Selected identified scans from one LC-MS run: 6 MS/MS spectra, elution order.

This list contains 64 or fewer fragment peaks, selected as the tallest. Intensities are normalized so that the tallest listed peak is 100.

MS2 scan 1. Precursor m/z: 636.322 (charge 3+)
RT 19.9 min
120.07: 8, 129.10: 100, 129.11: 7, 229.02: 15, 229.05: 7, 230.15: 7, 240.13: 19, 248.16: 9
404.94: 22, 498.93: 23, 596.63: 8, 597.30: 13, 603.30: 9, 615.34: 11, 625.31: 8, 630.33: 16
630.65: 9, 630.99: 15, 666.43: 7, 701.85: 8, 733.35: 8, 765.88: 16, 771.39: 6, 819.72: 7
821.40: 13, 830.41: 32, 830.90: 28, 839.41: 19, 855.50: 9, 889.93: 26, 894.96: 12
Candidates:
1) KTQVRELKEEC[+57.0215]EEKT [0.90]
Share of listed intensity explained: 40%
Bonds covered: 6 of 14
Observed mass: 1905.944 Da
Order not fixed by the main ion series: Q3-L7, K8-E12
Marked peaks: 120.07 y1 +T, 248.16 y2 +K, 839.41 y13^2+, 889.93 y14^2+ +T, 230.15 b2 +KT, 855.50 b7, 765.88 b12^2+, 830.41 b13^2+ +E, 830.90 y13-NH3^2+, 821.40 b13-H2O^2+, 630.65 p-NH3^3+, 129.11 imm R, 630.99 p-NH3^3+ isotope

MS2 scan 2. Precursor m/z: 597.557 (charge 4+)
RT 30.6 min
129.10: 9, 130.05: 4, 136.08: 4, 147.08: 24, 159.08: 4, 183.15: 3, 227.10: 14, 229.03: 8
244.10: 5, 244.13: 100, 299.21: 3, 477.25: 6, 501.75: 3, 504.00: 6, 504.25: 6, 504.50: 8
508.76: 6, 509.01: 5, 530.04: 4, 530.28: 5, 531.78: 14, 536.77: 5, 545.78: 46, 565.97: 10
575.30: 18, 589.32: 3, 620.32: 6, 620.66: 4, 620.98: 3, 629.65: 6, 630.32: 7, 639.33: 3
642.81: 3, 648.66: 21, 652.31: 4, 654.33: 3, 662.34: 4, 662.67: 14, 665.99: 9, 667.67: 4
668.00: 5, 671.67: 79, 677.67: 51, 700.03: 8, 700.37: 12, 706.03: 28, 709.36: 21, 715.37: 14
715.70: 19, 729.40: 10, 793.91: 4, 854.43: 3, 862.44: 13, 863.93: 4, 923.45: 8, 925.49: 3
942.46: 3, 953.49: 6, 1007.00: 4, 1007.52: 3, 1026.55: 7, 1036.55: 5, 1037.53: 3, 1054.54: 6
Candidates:
1) KRGSGKDSHHPARTAHYGSLPQ [0.90]
Share of listed intensity explained: 52%
Bonds covered: 10 of 21
Observed mass: 2386.199 Da
Order not fixed by the main ion series: K1-D7, S8-H9, P11-A15
Marked peaks: 147.08 y1 +Q, 244.13 y2 +P, 729.40 b7, 953.49 b9 +SH, 477.25 b9^2+, 545.78 b10^2+ +H, 793.91 b15^2+, 862.44 b16^2+ +H, 575.30 b16^3+, 629.65 b17^3+ +Y, 648.66 b18^3+ +G, 677.67 b19^3+ +S, 715.37 b20^3+ +L, 130.05 y1-NH3, 227.10 y2-NH3, 854.43 y8-H2O, 709.36 y13-NH3^2+, 942.46 y17-H2O^2+, 536.77 b10-H2O^2+, 1007.00 b19-H2O^2+, 925.49 a9, 136.08 imm Y

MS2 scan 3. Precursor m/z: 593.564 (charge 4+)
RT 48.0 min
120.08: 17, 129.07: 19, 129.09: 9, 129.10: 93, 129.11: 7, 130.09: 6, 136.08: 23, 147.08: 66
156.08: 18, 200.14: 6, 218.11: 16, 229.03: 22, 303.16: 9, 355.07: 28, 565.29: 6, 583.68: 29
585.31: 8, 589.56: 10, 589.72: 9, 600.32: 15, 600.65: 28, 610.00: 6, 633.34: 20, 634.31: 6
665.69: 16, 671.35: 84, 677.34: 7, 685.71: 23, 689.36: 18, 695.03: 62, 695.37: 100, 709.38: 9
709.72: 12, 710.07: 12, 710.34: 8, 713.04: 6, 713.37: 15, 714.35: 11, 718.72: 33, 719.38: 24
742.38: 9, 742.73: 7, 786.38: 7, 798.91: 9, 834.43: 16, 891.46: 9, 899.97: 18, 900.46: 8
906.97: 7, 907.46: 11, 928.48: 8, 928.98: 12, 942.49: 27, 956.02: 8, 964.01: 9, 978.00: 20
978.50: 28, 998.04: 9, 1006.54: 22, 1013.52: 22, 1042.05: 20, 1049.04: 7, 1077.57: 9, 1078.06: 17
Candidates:
1) KASSLPGSLQRSRSDIDVNAAAGA [0.90]
Share of listed intensity explained: 45%
Bonds covered: 7 of 23
Observed mass: 2370.227 Da
Order not fixed by the main ion series: K1-A2, S3-D17, G23-A24
Marked peaks: 147.08 y2 +GA, 218.11 y3 +A, 200.14 b2 +KA, 899.97 b17^2+, 600.32 b17^3+, 633.34 b18^3+ +V, 1006.54 b19^2+ +N, 671.35 b19^3+, 1042.05 b20^2+ +A, 695.03 b20^3+, 1077.57 b21^2+ +A, 718.72 b21^3+, 742.38 b22^3+ +A, 129.07 y2-H2O, 891.46 b17-NH3^2+, 129.11 imm R, 600.65 b17^3+ isotope, 695.37 b20^3+ isotope, 1078.06 b21^2+ isotope

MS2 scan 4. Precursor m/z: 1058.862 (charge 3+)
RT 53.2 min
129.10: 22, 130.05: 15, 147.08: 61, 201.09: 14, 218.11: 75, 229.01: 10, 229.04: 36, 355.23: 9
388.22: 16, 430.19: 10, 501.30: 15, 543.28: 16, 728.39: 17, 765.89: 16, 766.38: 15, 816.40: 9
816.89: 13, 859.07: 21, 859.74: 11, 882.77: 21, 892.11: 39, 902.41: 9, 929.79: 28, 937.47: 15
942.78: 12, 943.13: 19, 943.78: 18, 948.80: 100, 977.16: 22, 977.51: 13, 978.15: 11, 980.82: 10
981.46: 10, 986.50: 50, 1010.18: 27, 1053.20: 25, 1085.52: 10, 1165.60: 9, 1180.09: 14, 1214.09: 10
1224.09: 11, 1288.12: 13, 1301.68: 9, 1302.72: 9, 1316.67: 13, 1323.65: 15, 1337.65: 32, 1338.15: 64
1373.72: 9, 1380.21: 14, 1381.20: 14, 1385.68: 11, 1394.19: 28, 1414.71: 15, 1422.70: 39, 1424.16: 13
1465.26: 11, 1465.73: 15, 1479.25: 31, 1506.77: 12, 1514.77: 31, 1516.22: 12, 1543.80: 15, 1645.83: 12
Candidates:
1) KADDLGKGGNEESTKTGNAGSRLAC[+57.0215]GVIGIAQ [0.90]
Share of listed intensity explained: 47%
Bonds covered: 13 of 31
Observed mass: 3173.564 Da
Order not fixed by the main ion series: K1-D4, G6-K7, G8-E11, E12-K15, G17-A19, G20-G26
Marked peaks: 147.08 y1 +Q, 218.11 y2 +A, 388.22 y4 +GI, 501.30 y5 +I, 1301.68 y13, 1543.80 y16 +GNA, 1224.09 y25^2+, 1316.67 y27^2+ +GK, 430.19 b4, 543.28 b5 +L, 728.39 b7 +GK, 1085.52 b11, 765.89 b15^2+, 816.40 b16^2+ +T, 937.47 b19^2+ +GNA, 1288.12 b26^2+, 1337.65 b27^2+ +V, 1394.19 b28^2+ +I, 1422.70 b29^2+ +G, 1479.25 b30^2+ +I, 1514.77 b31^2+ +A, 130.05 y1-NH3, 201.09 y2-NH3, 1385.68 b28-NH3^2+, 1053.20 p-NH3^3+, 355.23 internal IGIA, 1338.15 b27^2+ isotope

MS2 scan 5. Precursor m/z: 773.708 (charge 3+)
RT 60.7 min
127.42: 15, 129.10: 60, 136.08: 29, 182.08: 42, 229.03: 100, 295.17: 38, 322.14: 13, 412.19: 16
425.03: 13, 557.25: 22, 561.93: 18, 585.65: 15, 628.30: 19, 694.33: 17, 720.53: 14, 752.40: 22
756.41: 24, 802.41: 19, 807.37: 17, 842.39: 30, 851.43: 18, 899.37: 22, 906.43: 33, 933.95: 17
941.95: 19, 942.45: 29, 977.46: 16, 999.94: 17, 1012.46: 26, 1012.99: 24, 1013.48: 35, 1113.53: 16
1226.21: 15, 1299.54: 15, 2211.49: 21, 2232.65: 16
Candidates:
1) KEGNPEEDLTADKANAQAAALY [0.90]
Share of listed intensity explained: 45%
Bonds covered: 10 of 21
Observed mass: 2318.102 Da
Order not fixed by the main ion series: K1-D8, A11-D12, K13-A16
Marked peaks: 182.08 y1 +Y, 295.17 y2 +L, 899.37 b8, 1012.46 b9 +L, 557.25 b10^2+ +T, 1299.54 b12 +AD, 842.39 b16^2+, 906.43 b17^2+ +Q, 941.95 b18^2+ +A, 977.46 b19^2+ +A, 1012.99 b20^2+ +A, 412.19 b4-NH3, 136.08 imm Y, 942.45 b18^2+ isotope, 1013.48 b20^2+ isotope

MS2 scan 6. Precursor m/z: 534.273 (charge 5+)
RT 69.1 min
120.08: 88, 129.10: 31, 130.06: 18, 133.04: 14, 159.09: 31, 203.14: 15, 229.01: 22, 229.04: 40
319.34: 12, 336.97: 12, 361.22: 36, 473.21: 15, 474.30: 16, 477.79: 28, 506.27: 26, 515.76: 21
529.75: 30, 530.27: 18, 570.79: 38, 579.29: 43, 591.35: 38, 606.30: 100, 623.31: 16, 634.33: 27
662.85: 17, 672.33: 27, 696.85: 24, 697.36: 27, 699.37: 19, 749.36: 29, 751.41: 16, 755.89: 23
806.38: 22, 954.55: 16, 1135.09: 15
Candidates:
1) KEQEC[+57.0215]RNIVWIAEC[+57.0215]IAQRHRA [0.90]
Share of listed intensity explained: 38%
Bonds covered: 7 of 20
Observed mass: 2666.329 Da
Order not fixed by the main ion series: K1-N7, C14-A21
Marked peaks: 506.27 y8^2+, 570.79 y9^2+ +E, 606.30 y10^2+ +A, 662.85 y11^2+ +I, 755.89 y12^2+ +W, 473.21 b7^2+, 529.75 b8^2+ +I, 579.29 b9^2+ +V, 672.33 b10^2+ +W, 133.04 imm C(cam), 159.09 imm W

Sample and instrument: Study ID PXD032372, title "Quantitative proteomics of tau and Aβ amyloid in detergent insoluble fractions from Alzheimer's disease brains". Sample species: Homo sapiens. The enzyme used for digestion was Lys-N. Mass spectrometer: Orbitrap Eclipse. Fragmentation method: HCD.